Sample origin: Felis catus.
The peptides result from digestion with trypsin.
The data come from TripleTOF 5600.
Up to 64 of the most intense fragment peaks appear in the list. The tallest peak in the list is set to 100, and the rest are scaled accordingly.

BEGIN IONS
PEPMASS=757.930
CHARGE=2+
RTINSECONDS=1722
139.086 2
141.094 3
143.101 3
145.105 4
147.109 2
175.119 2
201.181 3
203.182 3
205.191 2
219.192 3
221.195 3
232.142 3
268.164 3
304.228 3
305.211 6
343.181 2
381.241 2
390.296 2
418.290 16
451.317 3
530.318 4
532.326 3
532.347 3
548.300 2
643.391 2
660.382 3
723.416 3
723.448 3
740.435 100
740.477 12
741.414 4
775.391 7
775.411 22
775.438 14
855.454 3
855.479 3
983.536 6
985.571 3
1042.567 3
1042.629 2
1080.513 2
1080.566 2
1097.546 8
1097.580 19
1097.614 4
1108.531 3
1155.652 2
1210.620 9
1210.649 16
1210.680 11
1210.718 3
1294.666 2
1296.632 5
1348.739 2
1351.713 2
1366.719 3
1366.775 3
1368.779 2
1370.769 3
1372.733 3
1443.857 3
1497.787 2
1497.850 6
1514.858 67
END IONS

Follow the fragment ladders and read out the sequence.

The precursor is at m/z 757.930, its charge is 2+, and its neutral mass is 1513.845 Da.

y ions in order from the C-terminus, measured from water plus a proton (19.018):
y1 175.119: +156.101 = R
y2 232.142: +57.023 = G
y 530.318: +298.176 = an unassigned stretch
y 643.391: +113.073 = L/I
y 740.435: +97.044 = P
y 855.479: +115.044 = D
y 983.536: +128.057 = Q
y 1097.580: +114.044 = N
Whole peptide (MH+) minus the last y ion: 417.27 = L/I with the terminal +304.21

b-ion ladder, read starting at the N-terminus, from a single proton (1.007):
b1 418.290: +417.283 = L/I with the terminal +304.21
b2 532.347: +114.057 = N
b4 775.438: +243.091 = a gap, perhaps D + Q, or E + N, or G + W
b6 985.571: +210.133 = a gap, perhaps L/I + P

Sequence with mass gaps: [+304.2054]-LNQDPL(298.176 Da)GR. L is written for L/I.

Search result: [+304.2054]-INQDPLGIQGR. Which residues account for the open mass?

Gap 298.176 -> GIQ (298.164)
Calculated mass 1513.852 Da; observed 1513.845 Da.

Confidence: confident
Fragment matches:
175.119: y1
232.142: y2
343.181: y3-17
390.296: a1
418.290: b1
530.318: y5
532.347: b2
643.391: y6
723.416: y7-17
740.435: y7
775.438: b4
855.454: b5-17
855.479: y8
983.536: y9
985.571: b6
1042.567: b7
1080.566: y10-17
1097.580: y10
1155.652: b8
1514.858: prec